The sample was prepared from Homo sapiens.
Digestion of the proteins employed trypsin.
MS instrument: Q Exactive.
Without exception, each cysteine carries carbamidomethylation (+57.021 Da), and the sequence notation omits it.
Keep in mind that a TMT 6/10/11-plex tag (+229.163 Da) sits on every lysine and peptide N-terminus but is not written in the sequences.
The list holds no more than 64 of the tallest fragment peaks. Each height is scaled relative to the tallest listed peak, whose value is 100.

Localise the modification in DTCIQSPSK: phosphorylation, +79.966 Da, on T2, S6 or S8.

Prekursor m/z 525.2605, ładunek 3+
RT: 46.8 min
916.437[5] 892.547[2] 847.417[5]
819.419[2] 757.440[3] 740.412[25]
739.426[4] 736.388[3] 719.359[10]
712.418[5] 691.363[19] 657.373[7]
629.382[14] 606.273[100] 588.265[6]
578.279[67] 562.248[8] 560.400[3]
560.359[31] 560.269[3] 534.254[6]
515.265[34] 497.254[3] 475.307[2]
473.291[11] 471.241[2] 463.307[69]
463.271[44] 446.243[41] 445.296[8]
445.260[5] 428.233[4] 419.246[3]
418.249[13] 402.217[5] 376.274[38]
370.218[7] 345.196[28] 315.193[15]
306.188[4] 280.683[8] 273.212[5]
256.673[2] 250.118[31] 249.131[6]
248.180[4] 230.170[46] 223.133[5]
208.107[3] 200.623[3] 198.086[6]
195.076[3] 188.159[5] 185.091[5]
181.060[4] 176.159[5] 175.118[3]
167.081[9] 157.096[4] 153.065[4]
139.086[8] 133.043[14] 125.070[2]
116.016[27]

S6 is the site: DTCIQS[Phospho]PSK. y3++ at 280.683, y2 at 463.307 and y3 at 560.359 can be explained by S6 but not by S8. Checked against b2 at 446.243, b3 at 606.273 and b4 at 719.359: S6 fits, no fit for T2.

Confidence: 99%
Annotation: 133.043 (Imm-C(cam)), 157.096 (internal PS-CO), 167.081 (internal PS-H2O), 185.091 (internal PS), 230.170 (whole tag), 280.683 (y3++), 315.193 (y4-H3PO4++), 345.196 (b1), 376.274 (y1), 418.249 (a2), 428.233 (b2-H2O), 445.296 (y2-H2O), 446.243 (b2), 463.307 (y2), 560.359 (y3), 578.279 (a3), 588.265 (b3-H2O), 606.273 (b3), 629.382 (y4-H3PO4), 691.363 (a4), 719.359 (b4), 757.440 (y5-H3PO4), 819.419 (a5), 847.417 (b5), 916.437 (b6-H3PO4)